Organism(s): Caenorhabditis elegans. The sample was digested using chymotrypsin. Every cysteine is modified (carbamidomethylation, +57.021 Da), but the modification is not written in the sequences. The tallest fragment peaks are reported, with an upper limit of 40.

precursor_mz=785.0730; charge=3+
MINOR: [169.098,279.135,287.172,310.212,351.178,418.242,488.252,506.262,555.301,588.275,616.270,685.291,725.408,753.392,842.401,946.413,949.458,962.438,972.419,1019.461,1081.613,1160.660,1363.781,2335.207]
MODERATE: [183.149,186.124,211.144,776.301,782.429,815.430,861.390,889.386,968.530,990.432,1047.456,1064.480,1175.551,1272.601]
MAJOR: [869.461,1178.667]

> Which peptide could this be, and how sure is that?
DRDASACITGKPIVSGGIHGRVS
Conf.: 99%
Not ruled out: none in contention

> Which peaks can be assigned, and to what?
418.242 = y4 | 555.301 = y5 | 725.408 = y7 | 782.429 = y8 | 869.461 = y9 | 968.530 = y10 | 1081.613 = y11 | 1178.667 = y12 | 1363.781 = y14 | 616.270 = b6 | 776.301 = b7 | 889.386 = b8 | 990.432 = b9 | 1047.456 = b10 | 1175.551 = b11 | 588.275 = b11^2+ | 1272.601 = b12 | 1160.660 = y12-18 | 972.419 = b9-18 | 861.390 = a8 | 962.438 = a9 | 1019.461 = a10 | 183.149 = int PI-28 | 186.124 = int GK | 211.144 = int PI | 287.172 = int TGK | 310.212 = int PIV

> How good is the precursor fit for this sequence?
Against the calculated m/z of 785.0729, the error is +0.1 ppm.